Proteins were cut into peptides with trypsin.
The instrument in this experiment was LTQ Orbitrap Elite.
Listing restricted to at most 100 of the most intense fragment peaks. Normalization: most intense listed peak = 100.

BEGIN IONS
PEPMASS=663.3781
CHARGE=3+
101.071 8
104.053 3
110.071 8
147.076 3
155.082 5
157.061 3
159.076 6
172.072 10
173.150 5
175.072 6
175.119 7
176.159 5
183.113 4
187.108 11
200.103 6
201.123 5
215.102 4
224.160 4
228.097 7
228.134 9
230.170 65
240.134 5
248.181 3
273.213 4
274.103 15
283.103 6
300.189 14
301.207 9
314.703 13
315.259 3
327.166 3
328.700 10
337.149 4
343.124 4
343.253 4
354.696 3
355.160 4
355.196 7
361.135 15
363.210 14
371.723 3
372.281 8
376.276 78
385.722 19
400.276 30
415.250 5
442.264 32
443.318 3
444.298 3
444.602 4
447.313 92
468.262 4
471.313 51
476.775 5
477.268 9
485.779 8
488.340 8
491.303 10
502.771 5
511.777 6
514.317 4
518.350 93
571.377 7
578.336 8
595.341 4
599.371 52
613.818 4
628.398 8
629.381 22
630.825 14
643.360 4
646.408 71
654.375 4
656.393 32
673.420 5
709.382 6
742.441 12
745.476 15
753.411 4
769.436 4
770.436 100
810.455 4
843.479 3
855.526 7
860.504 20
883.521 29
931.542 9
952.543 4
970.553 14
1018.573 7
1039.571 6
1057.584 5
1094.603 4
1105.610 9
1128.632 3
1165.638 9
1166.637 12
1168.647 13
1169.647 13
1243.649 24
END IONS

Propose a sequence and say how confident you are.
[TMT6plex]-AVAQGNLSSADVQAAK[TMT6plex] (firm, 99%)

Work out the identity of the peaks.
mz,ion
376.28,y1
447.31,y2
224.16,y2^2
518.35,y3
646.41,y4
745.48,y5
860.50,y6
931.54,y7
1018.57,y8
1105.61,y9
301.21,b1
400.28,b2
471.31,b3
599.37,b4
656.39,b5
770.44,b6
883.52,b7
970.55,b8
1057.58,b9
1243.65,b11
628.40,y4-18
629.38,y4-17
843.48,y6-17
753.41,b6-17
952.54,b8-18
1039.57,b9-18
273.21,a1
372.28,a2
443.32,a3
571.38,a4
742.44,a6
855.53,a7
147.08,SS-28 internal
157.06,SS-18 internal
159.08,SA internal
172.07,GN internal
175.07,SS internal
183.11,LS-18 internal
187.11,DV-28 internal
200.10,AQ internal
201.12,LS internal
215.10,DV internal
228.13,NL internal
274.10,SAD internal
361.14,SSAD internal
101.07,imm(Q)
230.17,cleaved tag